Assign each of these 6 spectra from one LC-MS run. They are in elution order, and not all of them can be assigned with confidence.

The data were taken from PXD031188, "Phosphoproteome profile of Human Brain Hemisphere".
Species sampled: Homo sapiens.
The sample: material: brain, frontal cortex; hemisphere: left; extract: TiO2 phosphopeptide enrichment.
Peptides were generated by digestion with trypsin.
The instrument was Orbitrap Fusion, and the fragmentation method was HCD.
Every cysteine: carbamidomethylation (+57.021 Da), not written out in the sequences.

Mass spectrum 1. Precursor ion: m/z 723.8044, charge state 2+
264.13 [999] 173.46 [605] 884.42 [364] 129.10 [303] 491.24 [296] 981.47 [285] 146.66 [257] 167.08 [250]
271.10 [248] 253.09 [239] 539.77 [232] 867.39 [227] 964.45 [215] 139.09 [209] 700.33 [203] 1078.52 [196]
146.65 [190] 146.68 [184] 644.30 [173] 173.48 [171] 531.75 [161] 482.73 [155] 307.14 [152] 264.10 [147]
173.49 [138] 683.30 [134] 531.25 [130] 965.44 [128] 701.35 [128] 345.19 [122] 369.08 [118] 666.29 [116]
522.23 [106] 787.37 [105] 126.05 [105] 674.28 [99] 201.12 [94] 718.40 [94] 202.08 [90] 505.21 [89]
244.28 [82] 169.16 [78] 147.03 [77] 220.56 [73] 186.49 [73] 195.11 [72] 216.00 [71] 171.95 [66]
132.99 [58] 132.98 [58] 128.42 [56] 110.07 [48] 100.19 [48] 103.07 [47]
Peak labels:
700.33	y6
787.37	y7
884.42	y8
981.47	y9
491.24	y9++
1078.52	y10
539.77	y10++
202.08	b2
369.08	b3
683.30	y6-NH3
867.39	y8-NH3
964.45	y9-NH3
482.73	y9-NH3++
531.25	y10-NH3++
271.10	b3-H3PO4
531.75	y10-NH3++ 13C
Assignment: NSS(+79.97)PPPSPNKNNN
Match probability: 0.90
Other possibilities: NS(+79.97)SPPPSPNKNNN, 0.05
These differ only in where the modification sits.
Neutral mass: 1445.594 Da

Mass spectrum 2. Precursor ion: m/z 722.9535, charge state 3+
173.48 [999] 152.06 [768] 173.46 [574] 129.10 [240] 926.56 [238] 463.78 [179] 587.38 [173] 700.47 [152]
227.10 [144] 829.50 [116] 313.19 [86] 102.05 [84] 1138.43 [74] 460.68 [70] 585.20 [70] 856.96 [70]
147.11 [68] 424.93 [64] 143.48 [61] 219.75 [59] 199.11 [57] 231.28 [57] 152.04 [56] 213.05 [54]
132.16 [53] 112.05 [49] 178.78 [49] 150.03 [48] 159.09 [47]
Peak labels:
147.11	y1
587.38	y5
700.47	y6
829.50	y7
926.56	y8
463.78	y8++
129.10	y1-H2O
102.05	immonium E
Assignment: KVSS(+79.97)S(+79.97)S(+79.97)ES(+79.97)EPELAQLKK
Match probability: 0.20
Other possibilities: KVS(+79.97)S(+79.97)SS(+79.97)ES(+79.97)EPELAQLKK, 0.20; KVS(+79.97)S(+79.97)S(+79.97)SES(+79.97)EPELAQLKK, 0.15; KVS(+79.97)SS(+79.97)S(+79.97)ES(+79.97)EPELAQLKK, 0.15; other, 0.30
These differ only in where the modification sits.
Neutral mass: 2165.839 Da

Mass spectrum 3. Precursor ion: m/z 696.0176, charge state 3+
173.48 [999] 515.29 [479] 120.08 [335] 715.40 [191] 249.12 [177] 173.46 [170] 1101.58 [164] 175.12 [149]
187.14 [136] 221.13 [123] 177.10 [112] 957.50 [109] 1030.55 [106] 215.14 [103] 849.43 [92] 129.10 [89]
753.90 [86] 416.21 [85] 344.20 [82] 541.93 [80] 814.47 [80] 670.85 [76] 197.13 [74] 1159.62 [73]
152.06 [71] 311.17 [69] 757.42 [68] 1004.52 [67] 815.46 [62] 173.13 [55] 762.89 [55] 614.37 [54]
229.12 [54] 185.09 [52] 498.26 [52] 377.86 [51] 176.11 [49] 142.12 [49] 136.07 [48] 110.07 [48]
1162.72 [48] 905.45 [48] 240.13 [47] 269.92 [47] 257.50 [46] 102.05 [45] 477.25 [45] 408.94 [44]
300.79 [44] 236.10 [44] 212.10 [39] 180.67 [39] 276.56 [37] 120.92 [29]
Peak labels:
175.12	y1
515.29	y4
715.40	y6
814.47	y7
1030.55	y9
1101.58	y10
215.14	b2
498.26	y4-NH3
670.85	y13-H3PO4++
197.13	b2-H2O
344.20	b3-H2O
957.50	b10-H3PO4
187.14	a2
102.05	immonium E
120.08	immonium F
Assignment: ITFTPSS(+79.97)GIASEVTVPKDR at M+1
Match probability: 0.65
Other possibilities: ITFTPS(+79.97)SGIASEVTVPKDR at M+1, 0.15; ITFT(+79.97)PSSGIASEVTVPKDR at M+1, 0.15
These differ only in where the modification sits.
Neutral mass: 2085.031 Da (M+1 peak)

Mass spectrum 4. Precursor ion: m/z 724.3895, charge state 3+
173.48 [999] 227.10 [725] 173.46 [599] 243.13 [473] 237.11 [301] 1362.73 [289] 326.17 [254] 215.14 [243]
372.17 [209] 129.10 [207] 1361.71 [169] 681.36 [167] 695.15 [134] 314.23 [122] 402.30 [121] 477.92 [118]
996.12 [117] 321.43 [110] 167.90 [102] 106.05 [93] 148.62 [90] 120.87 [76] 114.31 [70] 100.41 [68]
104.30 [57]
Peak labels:
326.17	y5++
243.13	b2
372.17	b3
129.10	y1-H2O
215.14	a2
Assignment: LEEVNLNNIRN(+0.98)IPIPT(+79.97)LK
Match probability: 0.15
Other possibilities: LEEVNLN(+0.98)NIRNIPIPT(+79.97)LK, 0.10; LEEVNLNN(+0.98)IRNIPIPT(+79.97)LK, 0.10; LEEVN(+0.98)LNNIRNIPIPT(+79.97)LK, 0.10; other, 0.55
Neutral mass: 2170.147 Da

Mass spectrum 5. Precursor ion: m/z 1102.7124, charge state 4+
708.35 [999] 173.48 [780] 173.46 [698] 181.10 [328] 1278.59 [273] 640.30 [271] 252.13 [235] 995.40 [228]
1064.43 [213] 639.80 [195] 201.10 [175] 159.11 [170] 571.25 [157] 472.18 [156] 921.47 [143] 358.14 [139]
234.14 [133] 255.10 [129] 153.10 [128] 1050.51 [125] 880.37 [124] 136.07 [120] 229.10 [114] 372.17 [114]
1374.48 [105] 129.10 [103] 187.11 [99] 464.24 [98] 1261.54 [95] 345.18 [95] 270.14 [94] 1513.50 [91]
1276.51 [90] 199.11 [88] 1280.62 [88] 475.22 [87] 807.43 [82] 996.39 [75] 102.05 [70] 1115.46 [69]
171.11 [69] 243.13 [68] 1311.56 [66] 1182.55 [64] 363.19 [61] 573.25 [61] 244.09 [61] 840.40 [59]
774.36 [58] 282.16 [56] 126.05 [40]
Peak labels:
234.14	y2
363.19	y3
464.24	y4
708.35	y6
807.43	y7
921.47	y8
1050.51	y9
1278.59	y11
639.80	y11++
774.36	y14++
187.11	b2
880.37	b8
995.40	b9
1374.48	b12
129.10	y1-H2O
345.18	y3-H2O
1064.43	b10-H3PO4
1276.51	b12-H3PO4
159.11	a2
171.11	int. PT-CO
181.10	int. PT-H2O
199.11	int. PT
201.10	int. PM-CO
229.10	int. PM
243.13	int. IE
244.09	int. EN
252.13	int. PTA-H2O
270.14	int. PTA
358.14	int. PME
472.18	int. PMEN
475.22	int. PFTE
571.25	int. PMENV
102.05	immonium E
136.07	immonium Y
640.30	y11++ 13C
Assignment: SVYSDRGDDS(+79.97)PDSS(+79.97)PEEQKS(+79.97)VIEIPTAPMENVPFTESK
Match probability: 0.45
Other possibilities: SVYSDRGDDS(+79.97)PDS(+79.97)S(+79.97)PEEQKSVIEIPTAPMENVPFTESK, 0.30; SVYSDRGDDS(+79.97)PDS(+79.97)SPEEQKS(+79.97)VIEIPTAPMENVPFTESK, 0.05; SVYSDRGDDS(+79.97)PDSS(+79.97)PEEQKSVIEIPT(+79.97)APMENVPFTESK, 0.05; other, 0.15
These differ only in where the modification sits.
Neutral mass: 4406.820 Da

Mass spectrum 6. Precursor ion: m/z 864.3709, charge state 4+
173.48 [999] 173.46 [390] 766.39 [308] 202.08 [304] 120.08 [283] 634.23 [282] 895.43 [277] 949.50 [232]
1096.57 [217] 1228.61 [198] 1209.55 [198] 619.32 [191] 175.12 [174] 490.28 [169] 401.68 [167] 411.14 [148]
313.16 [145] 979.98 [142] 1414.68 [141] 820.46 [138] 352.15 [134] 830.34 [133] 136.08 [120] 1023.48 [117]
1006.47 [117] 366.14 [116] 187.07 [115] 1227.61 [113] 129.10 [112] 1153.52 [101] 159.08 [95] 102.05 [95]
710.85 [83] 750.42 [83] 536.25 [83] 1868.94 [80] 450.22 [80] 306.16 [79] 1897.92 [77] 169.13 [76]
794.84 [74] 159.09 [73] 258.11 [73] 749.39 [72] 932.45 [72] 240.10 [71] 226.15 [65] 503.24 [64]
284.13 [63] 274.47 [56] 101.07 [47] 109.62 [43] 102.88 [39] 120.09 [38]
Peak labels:
175.12	y1
306.16	y2
490.28	y4
619.32	y5
766.39	y6
895.43	y7
1023.48	y8
1209.55	y10
979.98	y16++
411.14	b3
1006.47	y8-NH3
503.24	y8-H2O++
313.16	b3-H3PO4
634.23	b6-H3PO4
366.14	b7-H3PO4++
830.34	b8-H3PO4
750.42	int. PPKWQI
101.07	immonium Q
102.05	immonium E
120.08	immonium F
159.09	immonium W
Assignment: SRS(+79.97)PGS(+79.97)PVGEGTGS(+79.97)PPKWQIGEQEFEALMR
Match probability: 0.60
Other possibilities: S(+79.97)RSPGS(+79.97)PVGEGTGS(+79.97)PPKWQIGEQEFEALMR, 0.20; SRS(+79.97)PGS(+79.97)PVGEGT(+79.97)GSPPKWQIGEQEFEALMR, 0.10; other, 0.10
These differ only in where the modification sits.
Neutral mass: 3453.454 Da